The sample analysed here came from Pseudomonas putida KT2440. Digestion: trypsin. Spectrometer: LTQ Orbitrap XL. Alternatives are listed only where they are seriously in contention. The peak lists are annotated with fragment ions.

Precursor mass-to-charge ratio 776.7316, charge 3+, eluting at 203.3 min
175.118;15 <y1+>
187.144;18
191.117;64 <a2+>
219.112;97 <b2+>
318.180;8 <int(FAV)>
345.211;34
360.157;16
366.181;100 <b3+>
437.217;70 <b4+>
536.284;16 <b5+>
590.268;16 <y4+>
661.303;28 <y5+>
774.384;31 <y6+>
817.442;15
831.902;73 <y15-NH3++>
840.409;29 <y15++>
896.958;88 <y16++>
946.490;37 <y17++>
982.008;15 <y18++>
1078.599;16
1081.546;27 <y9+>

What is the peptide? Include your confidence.
AFFAVIQGLNADGHLLAYHDR
Confidence in the match: very strong, 99%
Competing matches: none

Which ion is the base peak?
The peak at m/z 366.181 is assigned to b3+, which represents the first 3 residues (AFF), charge 1+.

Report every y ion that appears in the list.
y1, y4, y5, y6, y9, y15, y16, y17 and y18.

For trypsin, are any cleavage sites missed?
None.

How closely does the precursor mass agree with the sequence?
m/z (calc) = 776.7343; error = -3.5 ppm.